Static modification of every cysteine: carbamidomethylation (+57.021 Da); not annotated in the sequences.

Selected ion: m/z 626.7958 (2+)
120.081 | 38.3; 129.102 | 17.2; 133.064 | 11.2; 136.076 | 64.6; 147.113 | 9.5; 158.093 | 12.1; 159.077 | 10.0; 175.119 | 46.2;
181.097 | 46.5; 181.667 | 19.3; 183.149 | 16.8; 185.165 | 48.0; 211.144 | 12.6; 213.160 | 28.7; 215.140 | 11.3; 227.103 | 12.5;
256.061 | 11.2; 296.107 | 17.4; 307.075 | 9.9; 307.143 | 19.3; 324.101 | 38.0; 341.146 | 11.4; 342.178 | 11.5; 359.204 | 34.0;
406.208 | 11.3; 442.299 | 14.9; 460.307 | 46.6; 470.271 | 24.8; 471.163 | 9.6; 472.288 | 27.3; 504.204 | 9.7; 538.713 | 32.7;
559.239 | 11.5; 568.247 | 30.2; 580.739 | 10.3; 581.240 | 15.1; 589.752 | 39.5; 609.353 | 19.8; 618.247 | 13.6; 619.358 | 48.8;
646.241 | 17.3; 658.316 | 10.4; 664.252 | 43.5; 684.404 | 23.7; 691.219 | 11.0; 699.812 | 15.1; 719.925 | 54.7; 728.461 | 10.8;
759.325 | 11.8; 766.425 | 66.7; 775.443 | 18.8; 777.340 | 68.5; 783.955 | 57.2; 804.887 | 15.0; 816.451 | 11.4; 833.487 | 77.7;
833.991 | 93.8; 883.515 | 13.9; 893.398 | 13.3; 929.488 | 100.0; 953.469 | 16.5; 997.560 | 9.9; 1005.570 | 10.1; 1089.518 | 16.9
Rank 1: YCYFFIPSR
Probability correct: 0.99
Mods: only the fixed ones; Theoretical neutral mass: 1251.5747 Da; Matched intensity: 30%; From protein: Conserved protein (Rv2955c, P95137); Residues: 311-319; Taxon: Mycobacterium tuberculosis; Observed mass: 1251.577 Da
Peak annotations:
929.488: y(7)
766.425: y(6)
136.076: immonium Y
619.358: y(5)
175.119: y(1)
120.081: immonium F
324.101: b(2)
359.204: y(3)
472.288: y(4)
296.107: a(2)
1089.518: y(8)
158.093: y(1)-NH3
342.178: y(3)-NH3

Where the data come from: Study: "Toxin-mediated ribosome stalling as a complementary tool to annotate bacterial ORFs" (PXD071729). The sample analysed here came from Mycobacterium tuberculosis H37Rv. The study uses induction of the ribosome-stalling toxin VapC4 in Mycobacterium tuberculosis to find newly synthesized proteins and help annotate open reading frames. A vapC4 expression plasmid was induced (or not) with anhydrotetracycline in a parental strain and a vapBC4 deletion strain, and nascent proteins were labelled and enriched. Proteins were subjected to digestion with trypsin. These spectra were measured on Orbitrap Eclipse.